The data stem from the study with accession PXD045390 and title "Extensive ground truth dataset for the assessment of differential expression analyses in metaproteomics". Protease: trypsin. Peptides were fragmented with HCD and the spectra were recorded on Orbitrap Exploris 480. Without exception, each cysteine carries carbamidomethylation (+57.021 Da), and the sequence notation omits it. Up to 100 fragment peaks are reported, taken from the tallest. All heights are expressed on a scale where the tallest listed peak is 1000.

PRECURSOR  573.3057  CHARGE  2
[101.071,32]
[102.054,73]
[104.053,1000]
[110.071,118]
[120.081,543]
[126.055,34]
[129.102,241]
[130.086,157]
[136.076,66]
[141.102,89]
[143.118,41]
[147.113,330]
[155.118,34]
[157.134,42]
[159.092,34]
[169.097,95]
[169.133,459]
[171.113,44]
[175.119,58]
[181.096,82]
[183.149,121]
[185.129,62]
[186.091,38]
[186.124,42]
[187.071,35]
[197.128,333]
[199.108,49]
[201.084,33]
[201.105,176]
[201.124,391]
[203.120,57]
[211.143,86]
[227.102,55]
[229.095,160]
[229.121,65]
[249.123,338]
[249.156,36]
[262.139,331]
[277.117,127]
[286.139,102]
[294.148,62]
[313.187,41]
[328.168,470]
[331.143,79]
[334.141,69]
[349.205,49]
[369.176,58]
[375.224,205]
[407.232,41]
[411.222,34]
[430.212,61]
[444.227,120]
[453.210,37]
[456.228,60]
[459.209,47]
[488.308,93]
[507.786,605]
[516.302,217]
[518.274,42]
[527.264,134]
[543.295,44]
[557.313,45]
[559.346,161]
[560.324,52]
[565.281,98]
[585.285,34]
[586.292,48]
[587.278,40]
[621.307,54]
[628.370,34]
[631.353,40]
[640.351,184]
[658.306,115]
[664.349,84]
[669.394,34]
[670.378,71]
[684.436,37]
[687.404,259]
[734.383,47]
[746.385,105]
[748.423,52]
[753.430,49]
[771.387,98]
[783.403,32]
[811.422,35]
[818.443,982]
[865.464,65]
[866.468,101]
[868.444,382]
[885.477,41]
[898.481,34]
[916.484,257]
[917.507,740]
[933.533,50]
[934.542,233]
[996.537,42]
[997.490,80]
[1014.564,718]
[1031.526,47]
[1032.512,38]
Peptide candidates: {"MPVMQAIIDK": "very strong, 99%"}
Modifications: none
Elemental formula: C50H88N12O14S2
Error: -1.4 ppm
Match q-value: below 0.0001
Measured neutral mass: 1144.597 Da
Order taken from the database: none
Fragment ions:
101.071 → imm Q
104.053 → imm M
129.102 → y1-H2O+
130.086 → y1-NH3+
147.113 → y1+
157.134 → AI-CO internal
169.133 → PV-CO internal
185.129 → AI internal
197.128 → PV internal
201.105 → a2+
262.139 → y2+
313.187 → QAI internal
328.168 → b3+
331.143 → MQA internal
375.224 → y3+
430.212 → VMQA internal
444.227 → MQAI internal
456.228 → PVMQ internal
459.209 → b4+
488.308 → y4+
507.786 → y9++
527.264 → PVMQA internal
559.346 → y5+
640.351 → PVMQAI internal
658.306 → b6+
669.394 → y6-H2O+
670.378 → y6-NH3+
687.404 → y6+
771.387 → b7+
818.443 → y7+
866.468 → b8-H2O+
917.507 → y8+
1014.564 → y9+
Further peaks fit a co-eluting peptide: DLGLDIHSFK/2 at m/z 572.80, with b3+ 286.139, y4+ 518.274, y5+ 631.353, y6+ 746.385, y8+ 916.484